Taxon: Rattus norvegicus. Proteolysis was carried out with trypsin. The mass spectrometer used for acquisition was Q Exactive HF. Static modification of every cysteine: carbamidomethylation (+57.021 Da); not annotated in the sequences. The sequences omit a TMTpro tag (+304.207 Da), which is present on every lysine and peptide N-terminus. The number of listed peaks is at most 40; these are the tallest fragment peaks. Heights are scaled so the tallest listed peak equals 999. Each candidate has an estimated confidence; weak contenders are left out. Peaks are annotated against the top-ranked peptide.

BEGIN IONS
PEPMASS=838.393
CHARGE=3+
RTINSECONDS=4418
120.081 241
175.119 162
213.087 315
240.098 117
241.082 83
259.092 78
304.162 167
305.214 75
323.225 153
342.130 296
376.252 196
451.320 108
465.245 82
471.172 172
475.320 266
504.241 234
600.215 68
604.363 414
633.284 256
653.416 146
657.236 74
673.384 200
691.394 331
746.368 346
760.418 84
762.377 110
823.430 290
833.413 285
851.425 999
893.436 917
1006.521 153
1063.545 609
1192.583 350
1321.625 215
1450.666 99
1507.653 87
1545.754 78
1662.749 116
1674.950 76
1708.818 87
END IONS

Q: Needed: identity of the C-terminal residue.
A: Arginine [R].

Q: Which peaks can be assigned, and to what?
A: 175.119 -> y1, 304.162 -> y2, 504.241 -> y4, 633.284 -> y5, 746.368 -> y6, 893.436 -> y7, 1006.521 -> y8, 1063.545 -> y9, 1192.583 -> y10, 1321.625 -> y11, 1450.666 -> y12, 1662.749 -> y14, 376.252 -> b1, 475.320 -> b2, 604.363 -> b3, 691.394 -> b4, 851.425 -> b5, 1507.653 -> b11, 673.384 -> b4-H2O, 833.413 -> b5-H2O, 823.430 -> a5, 213.087 -> internal PD, 241.082 -> internal EE-H2O, 259.092 -> internal EE, 342.130 -> internal PDE, 471.172 -> internal PDEE, 600.215 -> internal PDEEE, 657.236 -> internal PDEEEG, 120.081 -> Imm-F, 305.214 -> intact tag

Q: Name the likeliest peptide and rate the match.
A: AVESCPDEEEGIFLEAEER
Probability: 99%

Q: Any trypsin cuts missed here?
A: No.

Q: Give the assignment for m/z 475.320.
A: The ion b2 gives the peak at m/z 475.320; it corresponds to the first 2 residues (AV), charge 1+.